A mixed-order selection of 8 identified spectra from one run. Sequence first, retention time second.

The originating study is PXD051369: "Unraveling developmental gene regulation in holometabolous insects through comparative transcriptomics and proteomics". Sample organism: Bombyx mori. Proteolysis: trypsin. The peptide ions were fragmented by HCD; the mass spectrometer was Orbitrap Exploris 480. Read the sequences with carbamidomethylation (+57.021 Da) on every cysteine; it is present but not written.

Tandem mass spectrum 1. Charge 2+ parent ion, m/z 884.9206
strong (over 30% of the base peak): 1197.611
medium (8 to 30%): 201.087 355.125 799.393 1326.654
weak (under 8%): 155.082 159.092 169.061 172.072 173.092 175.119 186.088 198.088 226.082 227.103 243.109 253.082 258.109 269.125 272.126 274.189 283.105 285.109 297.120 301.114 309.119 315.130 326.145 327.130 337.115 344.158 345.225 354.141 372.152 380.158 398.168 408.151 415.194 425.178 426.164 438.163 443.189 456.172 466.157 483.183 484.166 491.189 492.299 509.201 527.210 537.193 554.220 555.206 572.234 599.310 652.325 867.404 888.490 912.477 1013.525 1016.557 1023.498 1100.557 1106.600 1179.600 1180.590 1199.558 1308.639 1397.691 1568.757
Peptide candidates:
#1 AEGNAEPSTLFCFAVR - very high, 99%
Peak identities:
172.072  int(GN)
173.092  a2
175.119  y1
186.088  int(NA)
201.087  b2
227.103  int(EP)
243.109  int(GNA)
258.109  b3
274.189  y2
283.105  int(EGN-H2O)
297.120  int(NAE-H2O)
301.114  int(EGN)
315.130  int(NAE)
344.158  a4
345.225  y3
354.141  b4-H2O
355.125  b4-NH3
372.152  b4
415.194  a5
425.178  b5-H2O
426.164  b5-NH3
443.189  b5
492.299  y4
554.220  b6-H2O
555.206  b6-NH3
572.234  b6
599.310  y10^2
652.325  y5
799.393  y6
912.477  y7
1013.525  y8
1100.557  y9
1179.600  y10-H2O
1180.590  y10-NH3
1197.611  y10
1308.639  y11-H2O
1326.654  y11
1397.691  y12
1568.757  y14
RT (min): 102.6

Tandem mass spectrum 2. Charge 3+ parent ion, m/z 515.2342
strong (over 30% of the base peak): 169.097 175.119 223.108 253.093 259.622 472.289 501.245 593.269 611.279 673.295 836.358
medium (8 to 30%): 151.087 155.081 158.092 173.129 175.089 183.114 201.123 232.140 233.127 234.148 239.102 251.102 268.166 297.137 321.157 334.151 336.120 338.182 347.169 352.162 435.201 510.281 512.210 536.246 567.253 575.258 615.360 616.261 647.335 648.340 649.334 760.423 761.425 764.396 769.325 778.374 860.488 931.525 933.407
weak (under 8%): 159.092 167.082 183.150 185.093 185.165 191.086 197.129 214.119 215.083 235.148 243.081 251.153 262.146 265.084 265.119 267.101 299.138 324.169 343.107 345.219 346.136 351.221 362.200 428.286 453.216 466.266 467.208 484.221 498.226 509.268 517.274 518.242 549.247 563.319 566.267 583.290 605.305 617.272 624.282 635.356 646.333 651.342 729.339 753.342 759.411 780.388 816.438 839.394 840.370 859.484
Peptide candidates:
#1 HDVTTGPYGDYYR - very high, 99%
Peak identities:
155.081  int(GP)
158.092  y1-NH3
173.129  int(VT-CO)
175.119  y1
183.114  int(VT-H2O)
201.123  int(VT)
253.093  b2
297.137  b6-H2O^2
321.157  y2-NH3
324.169  a3
334.151  b3-H2O
336.120  int(YGD)
338.182  y2
352.162  b3
435.201  b4-H2O
467.208  y7^2
484.221  y3-NH3
501.245  y3
536.246  b5-H2O
593.269  b6-H2O
611.279  b6
673.295  y5
836.358  y6
933.407  y7
RT (min): 52.1

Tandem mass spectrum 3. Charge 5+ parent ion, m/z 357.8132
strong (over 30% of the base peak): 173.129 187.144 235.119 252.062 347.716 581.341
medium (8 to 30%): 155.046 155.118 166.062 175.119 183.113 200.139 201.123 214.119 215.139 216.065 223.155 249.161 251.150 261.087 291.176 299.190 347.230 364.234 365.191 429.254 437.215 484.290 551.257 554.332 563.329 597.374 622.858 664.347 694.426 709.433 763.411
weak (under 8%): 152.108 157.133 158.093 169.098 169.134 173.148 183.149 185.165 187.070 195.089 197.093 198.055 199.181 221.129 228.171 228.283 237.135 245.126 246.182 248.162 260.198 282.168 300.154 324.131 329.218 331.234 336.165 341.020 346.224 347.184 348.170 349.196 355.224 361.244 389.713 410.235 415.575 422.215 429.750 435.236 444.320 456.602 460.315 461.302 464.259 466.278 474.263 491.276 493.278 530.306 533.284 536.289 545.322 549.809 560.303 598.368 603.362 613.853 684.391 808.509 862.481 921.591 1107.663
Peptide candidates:
#1 LTVNLHGEIVKPHTVK - very high, 99%
Peak identities:
187.144  a2
215.139  b2
228.171  y2-H2O
246.182  y2
282.168  y5-H2O^2
291.176  y5^2
300.154  int(GEI)
324.131  int(HGE)
329.218  y3-H2O
336.165  int(PHT)
347.230  y3
355.224  y6^2
365.191  int(NLH)
410.235  b4-H2O
415.575  y11^3
422.215  int(NLHG)
435.236  int(PHTV)
437.215  int(LHGE)
461.302  y8^2
464.259  int(VNLH)
466.278  y4-H2O
484.290  y4
491.276  y13^3
530.306  b10-NH3^2
545.322  y10-H2O^2
554.332  y10^2
563.329  y5-H2O
581.341  y5
613.853  y11-H2O^2
622.858  y11^2
709.433  y6
808.509  y7
921.591  y8
1107.663  y10
Probable co-eluting peptide: TLYPHVLTK, charge 3, m/z 357.88; its peaks: y2 248.162, y3 361.244, y4 460.315, y5 597.374, y6 694.426
RT (min): 56.4

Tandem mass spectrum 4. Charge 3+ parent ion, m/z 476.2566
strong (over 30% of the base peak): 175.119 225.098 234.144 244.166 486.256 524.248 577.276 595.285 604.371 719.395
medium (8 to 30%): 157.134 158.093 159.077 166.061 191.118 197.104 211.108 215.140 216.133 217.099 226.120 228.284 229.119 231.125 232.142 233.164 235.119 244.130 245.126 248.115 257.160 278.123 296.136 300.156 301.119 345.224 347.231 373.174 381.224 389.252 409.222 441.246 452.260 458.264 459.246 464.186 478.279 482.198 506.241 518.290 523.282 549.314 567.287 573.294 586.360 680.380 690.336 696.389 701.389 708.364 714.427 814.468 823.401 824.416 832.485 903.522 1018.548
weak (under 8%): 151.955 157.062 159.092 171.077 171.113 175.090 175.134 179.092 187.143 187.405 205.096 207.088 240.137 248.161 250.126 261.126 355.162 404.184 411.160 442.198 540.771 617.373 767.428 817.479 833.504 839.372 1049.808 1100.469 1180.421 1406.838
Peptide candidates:
#1 HSAIDAIDKELSK - very high, 99%
Peak identities:
159.077  int(SA)
197.104  a2
207.088  b2-H2O
216.133  y2-H2O
225.098  b2
229.119  int(ID)
234.144  y2
244.130  int(DK)
278.123  b3-H2O
296.136  b3
300.156  int(AID)
347.231  y3
355.162  int(DKE-H2O)
373.174  int(DKE)
381.224  a4
409.222  b4
452.260  y8^2
458.264  y4-H2O
459.246  y4-NH3
486.256  int(IDKE)
506.241  b5-H2O
524.248  b5
540.771  b10^2
567.287  a6
577.276  b6-H2O
586.360  y5-H2O
595.285  b6
604.371  y5
680.380  a7
701.389  y6-H2O
708.364  b7
719.395  y6
814.468  y7-H2O
823.401  b8
832.485  y7
903.522  y8
1018.548  y9
RT (min): 62.4

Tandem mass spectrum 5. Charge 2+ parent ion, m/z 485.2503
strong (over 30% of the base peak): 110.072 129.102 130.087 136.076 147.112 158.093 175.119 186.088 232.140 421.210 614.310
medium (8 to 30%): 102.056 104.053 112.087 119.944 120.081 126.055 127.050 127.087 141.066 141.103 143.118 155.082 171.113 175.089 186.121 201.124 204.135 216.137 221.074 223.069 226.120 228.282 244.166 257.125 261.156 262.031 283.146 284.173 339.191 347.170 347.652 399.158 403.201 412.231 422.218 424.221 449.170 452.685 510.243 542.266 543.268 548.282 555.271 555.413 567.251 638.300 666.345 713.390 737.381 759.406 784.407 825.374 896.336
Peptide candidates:
#1 NAAVAMHAGK - very high, 99%
Peak identities:
104.053  imm(M)
110.072  imm(H)
129.102  y1-H2O
130.087  y1-NH3
147.112  y1
158.093  a2
186.088  b2
204.135  y2
257.125  b3
412.231  y4
543.268  y5
614.310  y6
784.407  y8
RT (min): 23.5

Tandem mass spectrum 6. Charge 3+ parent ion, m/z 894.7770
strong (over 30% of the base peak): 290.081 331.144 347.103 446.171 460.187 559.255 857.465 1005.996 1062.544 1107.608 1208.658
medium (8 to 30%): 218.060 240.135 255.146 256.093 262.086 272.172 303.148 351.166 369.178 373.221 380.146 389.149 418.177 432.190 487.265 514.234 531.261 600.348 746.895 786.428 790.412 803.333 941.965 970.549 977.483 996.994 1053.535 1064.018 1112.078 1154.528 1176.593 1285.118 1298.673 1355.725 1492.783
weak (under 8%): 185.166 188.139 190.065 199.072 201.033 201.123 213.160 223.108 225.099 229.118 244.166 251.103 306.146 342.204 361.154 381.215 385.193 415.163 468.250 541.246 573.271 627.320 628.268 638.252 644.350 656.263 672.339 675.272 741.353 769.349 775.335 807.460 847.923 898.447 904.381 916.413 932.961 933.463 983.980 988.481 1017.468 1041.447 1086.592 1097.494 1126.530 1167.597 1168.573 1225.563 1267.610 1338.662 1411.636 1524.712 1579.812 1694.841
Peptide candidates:
#1 IGCEVLGASTDSHFTHLAWINTPR - very high, 99%
Peak identities:
185.166  int(VL-CO)
190.065  int(GC-CO)
201.123  int(EV-CO)
213.160  int(VL)
218.060  int(GC)
225.099  int(SH)
229.118  int(EV)
255.146  y2-NH3
262.086  int(CE-CO)
272.172  y2
290.081  int(CE)
303.148  a3
331.144  b3
342.204  int(EVL)
347.103  int(GCE)
373.221  y3
389.149  int(CEV)
432.190  a4
446.171  int(GCEV)
460.187  b4
487.265  y4
531.261  a5
541.246  b5-H2O
559.255  b5
600.348  y5
672.339  b6
746.895  y12^2
786.428  y6
790.412  y13^2
847.923  y14^2
857.465  y7
898.447  y15^2
932.961  y16-H2O^2
933.463  y16-H2O^2 13C
941.965  y16^2
970.549  y8
977.483  y17^2
988.481  b10
996.994  y18-H2O^2
1005.996  y18^2
1053.535  y19-H2O^2
1062.544  y19^2
1107.608  y9
1112.078  y20^2
1167.597  y21-H2O^2
1176.593  y21^2
1208.658  y10
1285.118  y23^2
1355.725  y11
1492.783  y12
1579.812  y13
1694.841  y14
RT (min): 93.4

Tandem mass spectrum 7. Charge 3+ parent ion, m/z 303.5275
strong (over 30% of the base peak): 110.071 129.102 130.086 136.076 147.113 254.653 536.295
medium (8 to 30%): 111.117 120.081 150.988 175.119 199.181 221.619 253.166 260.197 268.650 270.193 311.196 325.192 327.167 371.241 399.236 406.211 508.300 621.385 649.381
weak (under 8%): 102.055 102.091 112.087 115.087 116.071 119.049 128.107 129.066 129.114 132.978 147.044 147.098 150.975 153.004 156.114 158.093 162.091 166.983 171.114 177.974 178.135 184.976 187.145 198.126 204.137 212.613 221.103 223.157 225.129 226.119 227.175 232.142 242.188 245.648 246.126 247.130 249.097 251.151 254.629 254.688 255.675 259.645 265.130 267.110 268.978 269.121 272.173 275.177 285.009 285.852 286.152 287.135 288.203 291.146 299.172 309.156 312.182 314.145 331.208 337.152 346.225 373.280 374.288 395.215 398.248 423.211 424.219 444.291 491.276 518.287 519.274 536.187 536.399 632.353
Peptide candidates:
#1 LREHLIK - very high, 99%
Peak identities:
102.055  imm(E)
110.071  imm(H)
112.087  imm(R-NH3)
129.102  y1-H2O
129.114  imm(R)
130.086  y1-NH3
147.113  y1
187.145  y3^2
242.188  y2-H2O
253.166  b2-NH3
255.675  y4^2
259.645  b4-H2O^2
260.197  y2
268.650  b4^2
270.193  b2
325.192  b5^2
371.241  a3
373.280  y3
398.248  y6^2
399.236  b3
423.211  int(REH)
508.300  a4
518.287  b4-H2O
519.274  b4-NH3
536.295  b4
621.385  a5
632.353  b5-NH3
649.381  b5
RT (min): 28.3

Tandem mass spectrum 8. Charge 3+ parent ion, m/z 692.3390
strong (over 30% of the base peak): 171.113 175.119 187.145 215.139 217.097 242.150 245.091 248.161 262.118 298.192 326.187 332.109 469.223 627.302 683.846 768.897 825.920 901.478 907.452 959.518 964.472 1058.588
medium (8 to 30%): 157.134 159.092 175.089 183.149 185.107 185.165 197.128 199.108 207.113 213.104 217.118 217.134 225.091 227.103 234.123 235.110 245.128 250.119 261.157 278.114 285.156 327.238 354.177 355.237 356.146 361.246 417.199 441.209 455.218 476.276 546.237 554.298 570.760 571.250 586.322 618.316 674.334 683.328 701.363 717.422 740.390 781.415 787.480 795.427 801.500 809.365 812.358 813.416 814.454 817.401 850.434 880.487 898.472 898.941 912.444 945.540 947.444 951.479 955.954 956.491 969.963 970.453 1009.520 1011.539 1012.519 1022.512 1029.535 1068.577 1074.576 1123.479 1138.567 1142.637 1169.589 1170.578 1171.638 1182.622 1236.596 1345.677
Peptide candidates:
#1 FNYNGLLIGRDEVDYMR - very high, 99%
Peak identities:
175.119  y1
234.123  a2
245.091  b2-NH3
262.118  b2
285.156  int(NGL)
469.223  y3
570.760  y9^2
627.302  y10^2
683.846  y11^2
740.390  y12^2
768.897  y13^2
812.358  y6
817.401  y14-NH3^2
825.920  y14^2
898.941  y15-NH3^2
907.452  y15^2
955.954  y16-NH3^2
964.472  y16^2
1123.479  y9-NH3
RT (min): 95.9